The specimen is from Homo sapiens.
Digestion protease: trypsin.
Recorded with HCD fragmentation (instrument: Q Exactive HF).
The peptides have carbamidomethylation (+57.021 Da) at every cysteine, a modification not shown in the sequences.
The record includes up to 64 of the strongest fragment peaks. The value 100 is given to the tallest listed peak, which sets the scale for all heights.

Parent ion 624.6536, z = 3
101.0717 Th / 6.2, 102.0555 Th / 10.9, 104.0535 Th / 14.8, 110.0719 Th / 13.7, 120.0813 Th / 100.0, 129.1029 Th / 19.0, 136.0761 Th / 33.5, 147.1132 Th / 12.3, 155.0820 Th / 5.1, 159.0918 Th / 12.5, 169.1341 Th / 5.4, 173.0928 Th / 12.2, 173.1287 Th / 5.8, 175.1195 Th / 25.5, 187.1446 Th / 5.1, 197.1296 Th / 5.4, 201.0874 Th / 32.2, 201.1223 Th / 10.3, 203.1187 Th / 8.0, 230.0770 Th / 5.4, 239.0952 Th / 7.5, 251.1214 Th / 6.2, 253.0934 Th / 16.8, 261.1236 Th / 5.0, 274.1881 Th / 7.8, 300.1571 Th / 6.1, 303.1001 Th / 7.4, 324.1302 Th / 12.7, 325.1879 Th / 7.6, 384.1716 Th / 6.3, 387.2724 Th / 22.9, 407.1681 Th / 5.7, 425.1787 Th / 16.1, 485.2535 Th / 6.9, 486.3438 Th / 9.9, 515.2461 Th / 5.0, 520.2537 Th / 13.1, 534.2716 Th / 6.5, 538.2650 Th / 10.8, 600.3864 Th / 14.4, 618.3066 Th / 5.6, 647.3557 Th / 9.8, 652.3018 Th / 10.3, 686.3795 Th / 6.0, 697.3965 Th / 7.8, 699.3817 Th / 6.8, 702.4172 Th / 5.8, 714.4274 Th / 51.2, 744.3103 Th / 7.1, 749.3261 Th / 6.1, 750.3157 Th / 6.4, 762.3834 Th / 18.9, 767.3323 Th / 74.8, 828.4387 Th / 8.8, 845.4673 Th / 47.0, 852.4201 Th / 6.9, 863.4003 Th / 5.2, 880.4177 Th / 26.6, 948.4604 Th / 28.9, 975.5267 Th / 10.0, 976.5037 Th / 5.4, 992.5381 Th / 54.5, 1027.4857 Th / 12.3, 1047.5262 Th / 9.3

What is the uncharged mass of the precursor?
The value is 1870.939 Da, the product of (m/z − 1.00728) and 3.

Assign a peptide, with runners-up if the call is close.
DHATLNDIFMNNVIVR, firm, 99%

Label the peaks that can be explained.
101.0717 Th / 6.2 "?", 102.0555 Th / 10.9 "?", 104.0535 Th / 14.8 "M immonium", 110.0719 Th / 13.7 "H immonium", 120.0813 Th / 100.0 "F immonium", 129.1029 Th / 19.0 "?", 136.0761 Th / 33.5 "?", 147.1132 Th / 12.3 "?", 155.0820 Th / 5.1 "int(AT-H2O)", 159.0918 Th / 12.5 "?", 169.1341 Th / 5.4 "?", 173.0928 Th / 12.2 "int(AT)", 173.1287 Th / 5.8 "?", 175.1195 Th / 25.5 "y1", 187.1446 Th / 5.1 "?", 197.1296 Th / 5.4 "?", 201.0874 Th / 32.2 "?", 201.1223 Th / 10.3 "?", 203.1187 Th / 8.0 "?", 230.0770 Th / 5.4 "int(ND)", 239.0952 Th / 7.5 "?", 251.1214 Th / 6.2 "?", 253.0934 Th / 16.8 "b2", 261.1236 Th / 5.0 "?", 274.1881 Th / 7.8 "y2", 300.1571 Th / 6.1 "?", 303.1001 Th / 7.4 "?", 324.1302 Th / 12.7 "b3", 325.1879 Th / 7.6 "?", 384.1716 Th / 6.3 "b7++", 387.2724 Th / 22.9 "y3", 407.1681 Th / 5.7 "b4-H2O", 425.1787 Th / 16.1 "b4", 485.2535 Th / 6.9 "?", 486.3438 Th / 9.9 "y4", 515.2461 Th / 5.0 "?", 520.2537 Th / 13.1 "b5-H2O", 534.2716 Th / 6.5 "?", 538.2650 Th / 10.8 "b5", 600.3864 Th / 14.4 "y5", 618.3066 Th / 5.6 "?", 647.3557 Th / 9.8 "?", 652.3018 Th / 10.3 "b6", 686.3795 Th / 6.0 "?", 697.3965 Th / 7.8 "y6-NH3", 699.3817 Th / 6.8 "?", 702.4172 Th / 5.8 "?", 714.4274 Th / 51.2 "y6", 744.3103 Th / 7.1 "?", 749.3261 Th / 6.1 "b7-H2O", 750.3157 Th / 6.4 "?", 762.3834 Th / 18.9 "?", 767.3323 Th / 74.8 "b7", 828.4387 Th / 8.8 "y7-NH3", 845.4673 Th / 47.0 "y7", 852.4201 Th / 6.9 "a8", 863.4003 Th / 5.2 "?", 880.4177 Th / 26.6 "b8", 948.4604 Th / 28.9 "?", 975.5267 Th / 10.0 "?", 976.5037 Th / 5.4 "?", 992.5381 Th / 54.5 "y8", 1027.4857 Th / 12.3 "b9", 1047.5262 Th / 9.3 "?"

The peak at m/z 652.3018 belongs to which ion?
You are looking at b6 at m/z 652.3018, which corresponds to the first 6 residues (DHATLN), charge 1+.

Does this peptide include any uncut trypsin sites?
There are none.

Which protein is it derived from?
SLIT-ROBO Rho GTPase-activating protein 3 (SRGAP3, O43295), residues 112 to 127.